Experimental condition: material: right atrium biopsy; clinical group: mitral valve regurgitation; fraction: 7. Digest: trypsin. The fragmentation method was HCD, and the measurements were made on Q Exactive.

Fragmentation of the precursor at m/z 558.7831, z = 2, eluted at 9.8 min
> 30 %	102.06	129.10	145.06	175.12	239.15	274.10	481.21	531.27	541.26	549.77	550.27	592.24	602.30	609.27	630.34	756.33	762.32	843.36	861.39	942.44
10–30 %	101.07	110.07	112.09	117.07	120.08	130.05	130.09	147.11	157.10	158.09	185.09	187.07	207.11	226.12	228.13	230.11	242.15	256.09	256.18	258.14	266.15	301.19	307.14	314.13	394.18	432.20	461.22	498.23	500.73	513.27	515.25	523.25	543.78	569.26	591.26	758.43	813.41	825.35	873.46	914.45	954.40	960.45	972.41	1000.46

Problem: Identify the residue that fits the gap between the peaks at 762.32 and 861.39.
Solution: The distance between the peaks is 99.07, which fits the residue mass of valine (V), 99.07.

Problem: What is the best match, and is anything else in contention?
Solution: VRVC[+57.0215]SPNER, 98%

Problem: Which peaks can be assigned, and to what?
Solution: y1 = 175.12; y4 = 515.25; y6 = 762.32; y7 = 861.39; b2 = 256.18; b4^2 = 258.14; b5 = 602.30; b7 = 813.41; b8 = 942.44; y1-NH3 = 158.09; y4-NH3 = 498.23; y8-NH3 = 1000.46; y8-NH3^2 = 500.73; b2-NH3 = 239.15; a8 = 914.45; parent-H2O^2 = 549.77; parent-NH3^2 = 550.27; imm E = 102.06; imm R-NH3 = 112.09

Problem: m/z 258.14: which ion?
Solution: The ion b4^2 gives the peak at m/z 258.14; it corresponds to the first 4 residues (VRVC), charge 2+.

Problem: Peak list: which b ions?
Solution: b2, b4, b5, b7 and b8.